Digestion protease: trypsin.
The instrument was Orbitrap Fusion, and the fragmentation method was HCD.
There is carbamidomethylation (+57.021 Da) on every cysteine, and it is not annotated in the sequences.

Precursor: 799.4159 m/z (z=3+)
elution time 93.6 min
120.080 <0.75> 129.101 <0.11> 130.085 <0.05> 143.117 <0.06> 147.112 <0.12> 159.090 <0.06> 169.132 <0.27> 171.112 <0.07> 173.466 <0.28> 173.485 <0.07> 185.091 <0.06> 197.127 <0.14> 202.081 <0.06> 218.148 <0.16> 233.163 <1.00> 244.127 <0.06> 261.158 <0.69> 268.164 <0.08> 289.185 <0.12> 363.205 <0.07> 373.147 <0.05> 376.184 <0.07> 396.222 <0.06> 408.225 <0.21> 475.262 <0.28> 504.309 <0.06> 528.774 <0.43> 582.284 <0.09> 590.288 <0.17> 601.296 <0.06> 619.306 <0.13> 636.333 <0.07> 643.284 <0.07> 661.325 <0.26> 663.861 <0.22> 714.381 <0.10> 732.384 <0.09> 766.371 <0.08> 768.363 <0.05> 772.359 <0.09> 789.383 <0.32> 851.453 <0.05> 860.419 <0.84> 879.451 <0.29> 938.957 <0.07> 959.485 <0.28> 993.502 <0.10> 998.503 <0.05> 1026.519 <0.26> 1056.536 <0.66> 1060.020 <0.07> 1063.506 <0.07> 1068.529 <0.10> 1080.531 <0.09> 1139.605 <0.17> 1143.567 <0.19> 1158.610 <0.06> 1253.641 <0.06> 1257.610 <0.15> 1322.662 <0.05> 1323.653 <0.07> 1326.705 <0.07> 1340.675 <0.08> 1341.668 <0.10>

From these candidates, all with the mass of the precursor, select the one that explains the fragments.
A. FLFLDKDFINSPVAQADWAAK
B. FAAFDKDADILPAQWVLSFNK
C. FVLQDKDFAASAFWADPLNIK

A
Matched fragment ions of the b and y series: 22 for A, 4 for B and 2 for C.

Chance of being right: 99%
Interpreted peaks:
Imm-F	120.08
y1-H2O	129.10
y1-NH3	130.09
int(VA-CO)	143.12
y1	147.11
Imm-W	159.09
int(PV-CO)	169.13
int(VA)	171.11
int(SP)	185.09
int(PV)	197.13
int(NS)	202.08
y2	218.15
a2	233.16
int(DK)	244.13
b2	261.16
int(PVA)	268.16
y3	289.19
int(ADW)	373.15
int(FLD)	376.18
int(PVAQ)	396.22
b3	408.23
y4	475.26
y10^2+	528.77
int(PVAQAD)	582.28
y5	590.29
b5	636.33
y6	661.33
y7-NH3	772.36
y7	789.38
y8	860.42
b7	879.45
y9	959.49
b8	1026.52
y10	1056.54
y19-NH3^2+	1060.02
y19^2+	1068.53
b9	1139.61
y11	1143.57
b10	1253.64
y12	1257.61
b11-H2O	1322.66
b11-NH3	1323.65
b11	1340.68
b11 isotope	1341.67